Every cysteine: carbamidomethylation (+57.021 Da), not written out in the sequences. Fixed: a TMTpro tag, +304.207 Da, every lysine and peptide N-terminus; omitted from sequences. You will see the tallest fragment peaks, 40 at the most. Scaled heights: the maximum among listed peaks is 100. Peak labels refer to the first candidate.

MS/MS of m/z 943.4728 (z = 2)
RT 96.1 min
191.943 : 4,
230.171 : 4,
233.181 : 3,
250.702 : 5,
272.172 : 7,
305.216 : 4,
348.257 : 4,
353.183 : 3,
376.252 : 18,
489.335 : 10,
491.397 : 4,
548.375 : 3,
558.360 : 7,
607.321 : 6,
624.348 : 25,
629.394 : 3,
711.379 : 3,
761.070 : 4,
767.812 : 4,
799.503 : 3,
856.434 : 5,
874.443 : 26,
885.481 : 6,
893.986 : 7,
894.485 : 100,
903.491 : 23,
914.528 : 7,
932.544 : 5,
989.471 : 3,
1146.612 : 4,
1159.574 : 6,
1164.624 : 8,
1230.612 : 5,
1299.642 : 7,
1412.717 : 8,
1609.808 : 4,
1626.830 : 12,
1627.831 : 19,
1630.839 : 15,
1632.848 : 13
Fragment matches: y2+ +PR at 272.172 | y6+ at 624.348 | y7+ +S at 711.379 | y8+ +Y at 874.443 | y9+ +D at 989.471 | y11+ +GL at 1159.574 | y12+ +A at 1230.612 | b1+ +A at 376.252 | b2+ +L at 489.335 | y6-NH3+ at 607.321 | y8-H2O+ at 856.434 | y13-H3PO4+ at 1299.642 | y14-H3PO4+ at 1412.717 | b3-H3PO4+ at 558.360 | b4-H3PO4+ at 629.394 | b6-H3PO4+ at 799.503 | b7-H3PO4+ at 914.528 | b9-H3PO4+ at 1164.624 | a1+ at 348.257 | precursor-H3PO4++ at 894.485 | PPSA internal at 353.183 | intact tag at 305.216
Likeliest peptide: ALS(ph)AGLDYSPPSAPR (confident)
Modified residues: phosphorylation on S3; Intensity explained: 66%; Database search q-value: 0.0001; Protein match: Ataxin-1 (Atxn1, P54254); Taxon: Mus musculus; Observed mass: 1884.931 Da

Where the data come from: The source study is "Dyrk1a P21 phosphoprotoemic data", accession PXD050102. The sample was prepared from Mus musculus. The sample: material: whole brain; time: postnatal day 21; extract: phosphopeptide immunoaffinity enrichment. Digestion protease: trypsin. Run on Orbitrap Fusion, fragmented with HCD.